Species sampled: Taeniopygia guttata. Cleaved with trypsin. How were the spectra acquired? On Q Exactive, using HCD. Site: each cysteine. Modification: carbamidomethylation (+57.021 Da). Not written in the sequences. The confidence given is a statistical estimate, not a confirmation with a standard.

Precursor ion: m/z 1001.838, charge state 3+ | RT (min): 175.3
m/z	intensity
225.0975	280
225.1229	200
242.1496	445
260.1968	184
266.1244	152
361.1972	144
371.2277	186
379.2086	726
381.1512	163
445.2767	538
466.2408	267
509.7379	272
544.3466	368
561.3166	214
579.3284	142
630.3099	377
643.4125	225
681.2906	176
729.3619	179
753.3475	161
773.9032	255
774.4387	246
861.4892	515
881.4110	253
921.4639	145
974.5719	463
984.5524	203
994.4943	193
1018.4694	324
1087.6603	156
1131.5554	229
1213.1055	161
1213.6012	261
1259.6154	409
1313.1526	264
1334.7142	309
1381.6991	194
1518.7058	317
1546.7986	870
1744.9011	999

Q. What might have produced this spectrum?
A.
  IQHSITAQDHQPTPDSCILSMVVGQLK 0.99

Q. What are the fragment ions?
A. 260.1968 (y2), 445.2767 (y4), 544.3466 (y5), 643.4125 (y6), 861.4892 (y8), 974.5719 (y9), 1087.6603 (y10), 1334.7142 (y12), 1546.7986 (y14), 773.9032 (y14(2+)), 1744.9011 (y16), 1213.1055 (y22(2+)), 1313.1526 (y24(2+)), 1381.6991 (y25(2+)), 921.4639 (y25(3+)), 242.1496 (b2), 379.2086 (b3), 466.2408 (b4), 579.3284 (b5), 994.4943 (b9), 1131.5554 (b10), 1259.6154 (b11), 630.3099 (b11(2+)), 729.3619 (b13(2+)), 371.2277 (y3-17), 225.1229 (b2-17), 361.1972 (b3-18), 561.3166 (b5-18), 225.0975 (HS internal), 266.1244 (QH internal), 381.1512 (QDH internal), 1213.6012 (y22(2+) 13C)